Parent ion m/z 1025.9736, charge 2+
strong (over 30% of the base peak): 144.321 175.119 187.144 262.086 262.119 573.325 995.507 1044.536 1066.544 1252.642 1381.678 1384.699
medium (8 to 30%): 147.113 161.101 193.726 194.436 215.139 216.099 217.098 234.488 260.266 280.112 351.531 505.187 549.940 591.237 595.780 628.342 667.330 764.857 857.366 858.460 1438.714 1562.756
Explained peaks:
m/z 147.113: y(1)
m/z 262.119: b(2)
m/z 505.187: b(4)-H2O
m/z 667.330: y(5)
m/z 995.507: y(8)
m/z 1066.544: y(9)
m/z 1252.642: y(11)
m/z 1381.678: y(12)
Ranked matches:
  FNTC(cam)FESVATNIDEIYK [0.90]
Modifications: carbamidomethylation on C4
Matched intensity: 34%
Species: Sparus aurata
Observed mass: 2049.933 Da
Order not shown by the fragments: F1-N2, T3-F5, S7-V8, T10-I12, D13-Y16

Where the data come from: The material is from Sparus aurata. Sample details: material: skin mucus; treatment: hypoxia. For digestion, trypsin was used. The instrument was Q Exactive.